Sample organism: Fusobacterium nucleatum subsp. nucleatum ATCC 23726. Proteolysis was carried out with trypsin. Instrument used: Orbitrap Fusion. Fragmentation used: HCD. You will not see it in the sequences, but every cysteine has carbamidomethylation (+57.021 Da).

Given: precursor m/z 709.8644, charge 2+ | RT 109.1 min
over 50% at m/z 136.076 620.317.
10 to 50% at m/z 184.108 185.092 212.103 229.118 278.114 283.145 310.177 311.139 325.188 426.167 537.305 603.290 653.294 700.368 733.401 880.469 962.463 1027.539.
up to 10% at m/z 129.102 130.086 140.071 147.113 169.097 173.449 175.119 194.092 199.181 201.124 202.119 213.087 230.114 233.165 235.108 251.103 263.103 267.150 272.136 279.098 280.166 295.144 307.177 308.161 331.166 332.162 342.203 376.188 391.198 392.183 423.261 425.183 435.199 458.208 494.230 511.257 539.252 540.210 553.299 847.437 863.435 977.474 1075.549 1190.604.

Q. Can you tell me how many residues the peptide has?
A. The peptide is 11 residues long.

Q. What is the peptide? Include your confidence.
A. LDYFFIPAYNR (prob. 0.90)

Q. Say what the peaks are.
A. 175.119 = y1, 620.317 = y5, 733.401 = y6, 880.469 = y7, 1027.539 = y8, 1190.604 = y9, 229.118 = b2, 392.183 = b3, 539.252 = b4, 272.136 = y2-NH3, 435.199 = y3-NH3, 603.290 = y5-NH3, 201.124 = a2, 511.257 = a4, 169.097 = PA internal, 235.108 = AY internal, 251.103 = DY-CO internal, 267.150 = FF-CO internal, 278.114 = YN internal, 279.098 = DY internal, 283.145 = YF-CO internal, 295.144 = FF internal, 311.139 = YF internal, 332.162 = PAY internal, 426.167 = DYF internal, 458.208 = YFF internal, 136.076 = immonium Y
Likely interfering peptide: QTLIDFYNLYK (2+), giving 147.113 = y1, 230.114 = b2, 310.177 = y2, 423.261 = y3, 537.305 = y4, 700.368 = y5, 847.437 = y6, 962.463 = y7, 1075.549 = y8